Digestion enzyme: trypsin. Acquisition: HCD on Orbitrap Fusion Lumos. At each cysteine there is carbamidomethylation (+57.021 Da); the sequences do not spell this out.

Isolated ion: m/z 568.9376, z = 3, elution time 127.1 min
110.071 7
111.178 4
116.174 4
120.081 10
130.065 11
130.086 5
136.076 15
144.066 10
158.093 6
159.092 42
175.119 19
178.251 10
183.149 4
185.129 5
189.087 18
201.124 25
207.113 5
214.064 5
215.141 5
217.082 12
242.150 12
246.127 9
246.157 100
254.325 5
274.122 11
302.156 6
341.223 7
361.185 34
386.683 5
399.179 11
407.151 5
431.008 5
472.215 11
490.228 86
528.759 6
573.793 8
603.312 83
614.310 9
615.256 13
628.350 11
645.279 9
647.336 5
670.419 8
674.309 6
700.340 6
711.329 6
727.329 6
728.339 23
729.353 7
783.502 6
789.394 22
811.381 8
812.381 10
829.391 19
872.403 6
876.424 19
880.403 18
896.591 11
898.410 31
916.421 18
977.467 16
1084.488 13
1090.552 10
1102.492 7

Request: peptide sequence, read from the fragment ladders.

The 3+ precursor at m/z 568.9376 corresponds to a neutral mass of 1703.791 Da.

y series (read from the C-terminus; start 19.018, water plus a proton):
y1 175.119: +156.101 = R
y2 246.157: +71.038 = A
y3 361.185: +115.028 = D
y4 490.228: +129.043 = E
y5 603.312: +113.084 = L/I
y6 789.394: +186.082 = W
y7 876.424: +87.030 = S
y8 977.467: +101.043 = T
y9 1090.552: +113.085 = L/I
What remains between the final y ion and the whole peptide (MH+)? 614.25 = a stretch of undetermined residues

Beginning at a proton (1.007), read the b ions from the N-terminus:
b2 217.082: +216.075 = a gap that fits D + T, or E + S (order open)
b? 615.256: +398.174 = a stretch of undetermined residues
b? 728.339: +113.083 = L/I
b? 829.391: +101.052 = T
b? 916.421: +87.030 = S
b? 1102.492: +186.071 = W

From these steps alone: [gap 216.075][gap 398.174]LTSWLEDAR. L stands for leucine or isoleucine, which have the same mass.

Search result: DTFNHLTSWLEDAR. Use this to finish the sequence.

DT accounts for the 216.075 gap (calc. 216.075).
FNH accounts for the 398.174 gap (calc. 398.170).
The peptide's calculated mass is 1703.790 Da.

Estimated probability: 0.99
Ions assigned: 110.071 -> imm. H; 120.081 -> imm. F; 158.093 -> y1-NH3; 159.092 -> imm. W; 175.119 -> y1; 189.087 -> a2; 215.141 -> internal LT; 217.082 -> b2; 246.127 -> internal SW-CO; 246.157 -> y2; 274.122 -> internal SW; 302.156 -> y5(2+); 361.185 -> y3; 386.683 -> y6-NH3(2+); 399.179 -> internal FNH; 472.215 -> y4-H2O; 490.228 -> y4; 603.312 -> y5; 614.310 -> y10(2+); 615.256 -> b5; 700.340 -> a6; 728.339 -> b6; 789.394 -> y6; 811.381 -> b7-H2O; 829.391 -> b7; 876.424 -> y7; 898.410 -> b8-H2O; 916.421 -> b8; 977.467 -> y8; 1084.488 -> b9-H2O; 1090.552 -> y9; 1102.492 -> b9